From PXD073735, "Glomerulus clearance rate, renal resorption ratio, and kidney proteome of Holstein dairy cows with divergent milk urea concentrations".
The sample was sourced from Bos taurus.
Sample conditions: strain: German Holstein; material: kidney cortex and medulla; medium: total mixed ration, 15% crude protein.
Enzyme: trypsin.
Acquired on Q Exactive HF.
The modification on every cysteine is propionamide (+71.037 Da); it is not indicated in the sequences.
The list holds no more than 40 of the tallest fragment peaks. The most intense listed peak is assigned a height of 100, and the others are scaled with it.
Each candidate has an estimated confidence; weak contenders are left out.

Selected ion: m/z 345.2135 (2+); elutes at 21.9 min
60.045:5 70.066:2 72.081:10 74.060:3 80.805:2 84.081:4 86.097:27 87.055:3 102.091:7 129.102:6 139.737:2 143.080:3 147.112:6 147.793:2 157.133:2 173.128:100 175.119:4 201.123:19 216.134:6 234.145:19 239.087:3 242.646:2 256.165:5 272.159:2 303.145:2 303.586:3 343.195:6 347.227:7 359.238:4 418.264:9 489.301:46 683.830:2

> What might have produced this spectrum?
1. SLAALSK	99%

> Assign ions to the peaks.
{"173.13": "a2", "489.30": "y5", "86.10": "imm(L/I)", "201.12": "b2", "234.15": "y2", "418.26": "y4", "347.23": "y3", "216.13": "y2-H2O", "129.10": "y1-H2O", "343.20": "b4", "147.11": "y1", "256.17": "internal-LAA", "60.05": "a1", "84.08": "imm(K-NH3)", "143.08": "internal-AA", "272.16": "b3"}

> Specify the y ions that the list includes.
y1, y2, y3, y4 and y5.

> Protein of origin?
Large ribosomal subunit protein bL20m (MRPL20, Q2TBR2), residues 115 to 121; it is shared, with other genes numbering 1.